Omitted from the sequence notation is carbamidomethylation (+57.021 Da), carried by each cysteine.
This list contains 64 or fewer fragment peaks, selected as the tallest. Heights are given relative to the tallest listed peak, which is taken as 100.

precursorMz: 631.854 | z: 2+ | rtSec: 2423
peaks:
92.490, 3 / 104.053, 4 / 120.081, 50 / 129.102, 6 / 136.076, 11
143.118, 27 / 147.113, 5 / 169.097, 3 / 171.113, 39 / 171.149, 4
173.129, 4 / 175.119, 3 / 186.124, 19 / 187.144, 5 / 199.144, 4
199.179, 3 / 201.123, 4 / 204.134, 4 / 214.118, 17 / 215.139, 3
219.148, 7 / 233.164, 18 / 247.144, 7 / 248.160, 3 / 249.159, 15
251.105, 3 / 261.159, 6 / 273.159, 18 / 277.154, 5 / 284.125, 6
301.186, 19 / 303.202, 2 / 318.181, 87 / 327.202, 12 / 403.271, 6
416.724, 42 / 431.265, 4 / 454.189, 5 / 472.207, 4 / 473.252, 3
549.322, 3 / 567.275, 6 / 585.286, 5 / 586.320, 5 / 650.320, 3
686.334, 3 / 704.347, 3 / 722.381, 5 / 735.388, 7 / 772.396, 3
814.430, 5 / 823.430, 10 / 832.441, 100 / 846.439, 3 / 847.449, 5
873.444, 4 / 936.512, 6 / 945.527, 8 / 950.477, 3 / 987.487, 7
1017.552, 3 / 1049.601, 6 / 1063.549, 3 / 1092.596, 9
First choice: AVFLPGESTITK
Estimated probability: 99%
Mods: none
Molecular formula: C58H95N13O18
Intensity explained: 66%
Backbone bonds with an ion: 7 of 11
Protein: Uncharacterized protein (PSYICH_LOCUS10994, A0A9P0D3R4)
Taxon: Psylliodes chrysocephalus
Precursor neutral mass: 1261.693 Da
Order not shown by the fragments: A1-V2, G6-E7, S8-I10
Peak annotations:
immonium F	120.081
y_1-H2O	129.102
a_2	143.118
y_1	147.113
b_2	171.113
int. TI-CO	187.144
int. TI	215.139
int. VF-CO	219.148
int. FL-CO	233.164
int. VF	247.144
y_2	248.160
int. FL	261.159
int. PGE	284.125
b_3	318.181
a_4	403.271
y_8++	416.724
b_4	431.265
int. PGEST	472.207
y_5	549.322
int. PGESTI	585.286
y_7	735.388
y_8-H2O	814.430
y_8	832.441
y_9	945.527
y_10	1092.596

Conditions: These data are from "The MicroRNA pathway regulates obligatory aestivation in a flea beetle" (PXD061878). The biological source of the sample is Psylliodes chrysocephalus. Recorded for this sample: material: whole body, adult females (pool of 4). Proteins were proteolysed with trypsin. Measured on Q Exactive (HCD).